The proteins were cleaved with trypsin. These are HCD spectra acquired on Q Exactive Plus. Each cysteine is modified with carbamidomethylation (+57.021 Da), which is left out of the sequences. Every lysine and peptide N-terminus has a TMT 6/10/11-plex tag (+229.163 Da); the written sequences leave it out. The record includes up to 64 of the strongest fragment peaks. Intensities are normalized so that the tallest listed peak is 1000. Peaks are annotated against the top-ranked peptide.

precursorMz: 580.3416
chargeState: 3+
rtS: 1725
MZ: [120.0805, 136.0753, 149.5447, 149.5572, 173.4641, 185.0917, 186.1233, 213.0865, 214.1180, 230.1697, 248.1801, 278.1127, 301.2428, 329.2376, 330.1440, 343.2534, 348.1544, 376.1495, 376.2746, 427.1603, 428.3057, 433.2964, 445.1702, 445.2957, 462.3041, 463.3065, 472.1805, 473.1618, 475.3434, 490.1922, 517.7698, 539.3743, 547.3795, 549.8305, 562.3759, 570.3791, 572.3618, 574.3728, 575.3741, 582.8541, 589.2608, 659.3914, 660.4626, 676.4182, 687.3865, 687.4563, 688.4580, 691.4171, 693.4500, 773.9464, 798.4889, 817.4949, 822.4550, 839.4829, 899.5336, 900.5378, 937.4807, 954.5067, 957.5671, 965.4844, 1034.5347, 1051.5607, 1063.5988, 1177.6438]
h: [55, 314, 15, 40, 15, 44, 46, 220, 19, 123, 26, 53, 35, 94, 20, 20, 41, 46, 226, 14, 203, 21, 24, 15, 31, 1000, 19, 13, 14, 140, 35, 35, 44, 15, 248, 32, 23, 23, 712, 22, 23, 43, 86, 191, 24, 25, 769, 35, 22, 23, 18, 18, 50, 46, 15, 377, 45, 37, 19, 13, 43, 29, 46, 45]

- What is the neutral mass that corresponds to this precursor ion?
  1738.003 Da = 3 × (m/z − 1.00728).

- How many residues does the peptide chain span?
  11 amino acid residues.

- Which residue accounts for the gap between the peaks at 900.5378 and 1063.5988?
  The difference is 163.0610, which corresponds to tyrosine (Y), residue mass 163.0633.

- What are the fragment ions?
  376.2746 y_1+ +K
463.3065 y_2+ +S
562.3759 y_3+ +V
676.4182 y_4+ +N
839.4829 y_5+ +Y
954.5067 y_6+ +D
1051.5607 y_7+ +P
329.2376 b_1+ +V
428.3057 b_2+ +V
575.3741 b_3+ +F
688.4580 b_4+ +I
900.5378 b_6+ +PD
1063.5988 b_7+ +Y
1177.6438 b_8+ +N
445.2957 y_2-H2O+
659.3914 y_4-NH3+
822.4550 y_5-NH3+
937.4807 y_6-NH3+
1034.5347 y_7-NH3+
517.7698 y_7-NH3++
301.2428 a_1+
547.3795 a_3+
660.4626 a_4+
185.0917 int(PD-CO)
186.1233 int(NV-CO)
213.0865 int(PD)
214.1180 int(NV)
278.1127 int(YN)
376.1495 int(PDY)
490.1922 int(PDYN)
589.2608 int(PDYNV)
120.0805 F immonium
136.0753 Y immonium
230.1697 cleaved tag

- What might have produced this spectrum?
  1) VVFIPDYNVSK | very high, 99%

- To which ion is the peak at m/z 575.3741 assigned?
  m/z 575.3741 corresponds to b_3+, i.e. the first 3 residues (VVF), charge 1+.

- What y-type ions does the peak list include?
  y1, y2, y3, y4, y5, y6 and y7.

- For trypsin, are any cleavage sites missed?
  No missed sites.